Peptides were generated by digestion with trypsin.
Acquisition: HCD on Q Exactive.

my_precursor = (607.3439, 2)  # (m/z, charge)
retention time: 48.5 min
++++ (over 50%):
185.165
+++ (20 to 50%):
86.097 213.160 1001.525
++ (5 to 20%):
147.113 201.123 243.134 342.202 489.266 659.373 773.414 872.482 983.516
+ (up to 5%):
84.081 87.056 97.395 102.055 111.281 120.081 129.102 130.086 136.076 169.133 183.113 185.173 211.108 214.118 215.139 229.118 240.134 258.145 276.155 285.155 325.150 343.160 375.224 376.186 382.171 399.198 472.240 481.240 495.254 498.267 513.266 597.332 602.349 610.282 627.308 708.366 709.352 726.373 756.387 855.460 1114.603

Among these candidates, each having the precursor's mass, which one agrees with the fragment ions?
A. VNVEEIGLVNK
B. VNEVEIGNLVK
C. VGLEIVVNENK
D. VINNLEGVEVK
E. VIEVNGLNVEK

E
Matched fragment ions of the b and y series: 3 for A, 4 for B, 2 for C, 5 for D and 12 for E.

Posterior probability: 0.99
Fragment annotation: immonium K-NH3 (84.081); immonium L/I (86.097); immonium N (87.056); immonium E (102.055); y1-H2O (129.102); y1-NH3 (130.086); y1 (147.113); a2 (185.165); internal EV-CO (201.123); internal EV-H2O (211.108); b2 (213.160); internal VN (214.118); internal IE-CO (215.139); internal EV (229.118); internal IE (243.134); y2-H2O (258.145); y2 (276.155); internal NGL (285.155); internal EVN-H2O (325.150); b3 (342.202); internal EVN (343.160); y3 (375.224); internal NGLN (399.198); y4-NH3 (472.240); y4 (489.266); y5 (602.349); y6 (659.373); y7-NH3 (756.387); y7 (773.414); y8-NH3 (855.460); y8 (872.482); y9-H2O (983.516); y9 (1001.525); y10 (1114.603)